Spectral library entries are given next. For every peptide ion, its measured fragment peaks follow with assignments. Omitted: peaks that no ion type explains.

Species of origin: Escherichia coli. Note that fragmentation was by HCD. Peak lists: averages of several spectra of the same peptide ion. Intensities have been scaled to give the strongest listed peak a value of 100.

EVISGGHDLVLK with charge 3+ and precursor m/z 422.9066
102.055 12 a1
110.072 17 immonium H
129.102 61 y1-H2O
130.086 56 y1-NH3
147.113 76 y1
201.123 68 a2
211.107 13 b2-H2O
229.116 12 b2
260.197 30 y2
362.721 25 y6 2+
391.233 18 y7 2+
419.743 34 y8 2+
463.258 100 y9 2+
519.798 10 y10 2+
587.377 13 y5
838.478 11 y8
925.510 19 y9
Estimated confidence: very strong

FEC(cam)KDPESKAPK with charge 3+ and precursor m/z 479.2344
102.055 14 immonium E
120.081 100 immonium F
129.102 98 y1-H2O
130.086 17 y1-NH3
133.043 10 immonium C(cam)
147.113 22 y1
226.156 10 y2-H2O
244.166 28 y2
249.124 33 a2
277.119 13 b2
315.203 11 y3
378.716 36 y7 2+
404.159 19 int. C(cam)KD
530.331 16 y5
580.292 21 y10 2+
659.372 10 y6
680.269 24 b5
756.424 18 y7
Estimated confidence: very strong

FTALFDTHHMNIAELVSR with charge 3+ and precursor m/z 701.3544
104.053 12 immonium M
110.072 35 immonium H
120.081 100 immonium F
173.092 9 int. TA
175.120 19 y1
221.129 48 a2
231.113 60 b2-H2O
249.124 22 b2
261.157 32 int. LF
302.151 44 b3-H2O
320.161 11 b3
474.305 13 y4
585.309 18 y10 2+
603.349 16 y5
653.839 16 y11 2+
674.384 24 y6
704.362 16 y12 2+
761.877 14 y13 2+
787.467 10 y7
835.411 35 y14 2+
891.953 20 y15 2+
901.513 28 y8
927.472 33 y16 2+
977.995 10 y17 2+
1032.553 46 y9
1169.612 49 y10
Estimated confidence: very strong

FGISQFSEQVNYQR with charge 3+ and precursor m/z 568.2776
120.081 100 immonium F
136.076 27 immonium Y
143.118 12 int. GI-CO
171.113 7 int. GI
175.119 22 y1
183.113 8 int. IS-H2O
189.087 6 int. SE-CO
199.071 9 int. SE-H2O
201.124 8 int. IS
205.098 7 b2
216.098 17 int. SQ
217.082 9 int. SE
286.149 6 y2-NH3
292.129 5 int. YQ
303.178 12 y2
405.212 5 b4
466.239 19 y3
533.274 9 b5
563.258 9 y4-NH3
580.284 62 y4
679.352 31 y5
680.346 10 b6
790.385 8 y6-NH3
807.408 15 y6
936.454 7 y7
1023.483 6 y8
Estimated confidence: very strong